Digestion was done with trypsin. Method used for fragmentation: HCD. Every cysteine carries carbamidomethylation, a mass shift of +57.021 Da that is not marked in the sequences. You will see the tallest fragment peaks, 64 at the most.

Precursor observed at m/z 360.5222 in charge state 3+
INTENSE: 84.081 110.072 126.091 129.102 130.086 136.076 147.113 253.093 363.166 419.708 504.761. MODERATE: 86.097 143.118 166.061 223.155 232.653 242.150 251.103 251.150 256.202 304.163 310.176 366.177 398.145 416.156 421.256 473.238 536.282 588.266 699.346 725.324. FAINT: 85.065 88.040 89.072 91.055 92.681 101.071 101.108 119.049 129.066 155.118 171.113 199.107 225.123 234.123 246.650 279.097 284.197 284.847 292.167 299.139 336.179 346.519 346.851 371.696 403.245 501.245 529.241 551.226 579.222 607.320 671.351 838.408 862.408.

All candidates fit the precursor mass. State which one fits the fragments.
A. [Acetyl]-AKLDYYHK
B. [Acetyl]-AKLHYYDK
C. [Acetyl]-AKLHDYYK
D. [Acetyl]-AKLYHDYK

C

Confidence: 0.90
Alternatives: AK[Acetyl]LHDYYK [0.05]
Peak annotations (top candidate): 84.08 is imm(K-NH3), 86.10 is imm(L/I), 88.04 is imm(D), 101.11 is imm(K), 110.07 is imm(H), 129.10 is y1-H2O, 130.09 is y1-NH3, 136.08 is imm(Y), 147.11 is y1, 223.16 is internal LH-CO, 225.12 is b2-NH3, 242.15 is b2, 246.65 is b4²⁺, 251.10 is internal DY-CO, 251.15 is internal LH, 253.09 is internal HD, 279.10 is internal DY, 292.17 is y2-H2O, 304.16 is b5²⁺, 310.18 is y2, 363.17 is y5²⁺, 366.18 is internal LHD, 416.16 is internal HDY, 419.71 is y6²⁺, 473.24 is y3, 529.24 is internal LHDY, 579.22 is internal HDYY, 588.27 is y4, 607.32 is b5, 725.32 is y5, 838.41 is y6